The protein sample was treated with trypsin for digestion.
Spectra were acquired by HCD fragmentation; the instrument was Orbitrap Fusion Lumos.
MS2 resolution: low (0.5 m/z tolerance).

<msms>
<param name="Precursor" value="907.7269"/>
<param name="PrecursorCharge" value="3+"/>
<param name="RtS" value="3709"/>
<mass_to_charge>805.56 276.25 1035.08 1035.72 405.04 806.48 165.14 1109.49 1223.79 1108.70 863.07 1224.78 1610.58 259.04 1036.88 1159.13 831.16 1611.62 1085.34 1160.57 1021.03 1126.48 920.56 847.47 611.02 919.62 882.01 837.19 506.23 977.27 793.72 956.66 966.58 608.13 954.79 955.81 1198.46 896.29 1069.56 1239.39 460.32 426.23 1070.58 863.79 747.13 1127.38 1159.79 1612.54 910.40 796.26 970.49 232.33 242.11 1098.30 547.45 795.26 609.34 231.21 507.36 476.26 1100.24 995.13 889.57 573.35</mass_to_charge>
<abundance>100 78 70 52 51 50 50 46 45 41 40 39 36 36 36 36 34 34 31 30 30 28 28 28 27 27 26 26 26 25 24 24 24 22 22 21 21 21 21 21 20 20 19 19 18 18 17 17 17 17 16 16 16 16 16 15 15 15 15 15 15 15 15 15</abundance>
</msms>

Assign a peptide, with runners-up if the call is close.
1. FQETFC[+57.0215]ALDPC[+57.0215]LLGTHQC[+57.0215]QHVC[+57.0215] (0.99)

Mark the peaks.
831.16  y6
1069.56  y8
1126.48  y9
1239.39  y10
805.56  y13++
863.07  y14++
919.62  y15++
954.79  y16++
1035.08  y17++
1108.70  y18++
1159.13  y19++
1223.79  y20++
276.25  b2
405.04  b3
506.23  b4
910.40  y15-H2O++
259.04  b2-NH3
795.26  b6-H2O
796.26  b6-NH3 or y13-H2O++
1127.38  y9 isotope